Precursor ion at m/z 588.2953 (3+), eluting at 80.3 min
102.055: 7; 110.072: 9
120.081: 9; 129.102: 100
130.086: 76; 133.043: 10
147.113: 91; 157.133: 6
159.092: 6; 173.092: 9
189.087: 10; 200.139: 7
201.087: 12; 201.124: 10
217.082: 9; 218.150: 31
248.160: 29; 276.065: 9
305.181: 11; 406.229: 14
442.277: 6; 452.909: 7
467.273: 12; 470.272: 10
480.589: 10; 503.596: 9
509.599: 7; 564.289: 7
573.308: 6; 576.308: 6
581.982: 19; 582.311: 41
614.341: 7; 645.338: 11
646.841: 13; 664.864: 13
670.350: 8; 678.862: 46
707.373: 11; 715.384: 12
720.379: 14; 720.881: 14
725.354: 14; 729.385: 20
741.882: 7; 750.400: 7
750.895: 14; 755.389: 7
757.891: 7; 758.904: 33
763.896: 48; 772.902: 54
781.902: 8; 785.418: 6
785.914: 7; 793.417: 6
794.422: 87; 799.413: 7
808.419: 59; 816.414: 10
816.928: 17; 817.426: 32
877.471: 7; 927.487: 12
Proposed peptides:
* EALC[Carbamidomethyl]DPTVASRLSDTK | probable
Modifications: carbamidomethylation on C4
Calculated mass: 1761.8567 Da
Taxon: Homo sapiens
Labelled peaks: 102.055 -> a1, 129.102 -> y1-H2O, 130.086 -> y1-NH3, 133.043 -> imm(C(cam)), 147.113 -> y1, 173.092 -> a2, 201.087 -> b2, 248.160 -> y2, 645.338 -> y12 2+, 725.354 -> y13 2+, 781.902 -> y14 2+, 877.471 -> y8

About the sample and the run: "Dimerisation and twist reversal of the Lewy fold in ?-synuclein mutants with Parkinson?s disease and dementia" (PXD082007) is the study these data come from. The sample derives from Homo sapiens. Sample details: material: brain; extract: sarkosyl-insoluble fraction; clinical group: Parkinson's disease; method: label-free LC-MS/MS, Q Exactive Plus. The proteins underwent trypsin digestion. Peptides were fragmented with HCD.